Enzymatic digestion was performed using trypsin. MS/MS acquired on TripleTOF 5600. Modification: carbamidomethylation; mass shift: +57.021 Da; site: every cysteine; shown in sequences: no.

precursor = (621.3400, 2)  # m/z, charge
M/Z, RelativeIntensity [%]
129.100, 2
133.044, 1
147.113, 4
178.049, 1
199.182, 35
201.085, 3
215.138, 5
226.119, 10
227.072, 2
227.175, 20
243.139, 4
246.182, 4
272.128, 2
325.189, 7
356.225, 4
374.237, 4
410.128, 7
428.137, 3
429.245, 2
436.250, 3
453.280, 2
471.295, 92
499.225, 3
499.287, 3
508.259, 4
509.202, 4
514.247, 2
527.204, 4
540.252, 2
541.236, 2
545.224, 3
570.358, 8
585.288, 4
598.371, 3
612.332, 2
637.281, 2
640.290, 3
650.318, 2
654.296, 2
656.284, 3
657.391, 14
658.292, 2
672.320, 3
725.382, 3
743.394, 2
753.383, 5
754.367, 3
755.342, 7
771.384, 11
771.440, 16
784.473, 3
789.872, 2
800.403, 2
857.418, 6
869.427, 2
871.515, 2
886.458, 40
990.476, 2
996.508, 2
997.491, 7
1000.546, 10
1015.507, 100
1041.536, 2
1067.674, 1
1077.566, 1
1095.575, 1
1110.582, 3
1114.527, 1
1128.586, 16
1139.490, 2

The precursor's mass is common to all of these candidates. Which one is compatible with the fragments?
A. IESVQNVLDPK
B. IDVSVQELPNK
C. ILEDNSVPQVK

It is C, ILEDNSVPQVK. b and y ions that find a matching peak: 3 for A, 5 for B and 18 for C.

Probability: 99%
Interpreted peaks: 147.113 [y1], 199.182 [a2], 226.119 [internal PQ], 227.175 [b2], 246.182 [y2], 325.189 [internal VPQ], 356.225 [b3], 374.237 [y3], 453.280 [y4-H2O], 471.295 [y4], 508.259 [y9^2], 570.358 [y5], 585.288 [b5], 612.332 [precursor-H2O^2], 654.296 [b6-H2O], 657.391 [y6], 672.320 [b6], 743.394 [a7], 753.383 [b7-H2O], 754.367 [b7-NH3], 771.384 [b7], 771.440 [y7], 869.427 [y8-NH3], 886.458 [y8], 996.508 [b9], 997.491 [y9-H2O], 1015.507 [y9], 1077.566 [b10-H2O], 1095.575 [b10], 1110.582 [y10-H2O], 1128.586 [y10]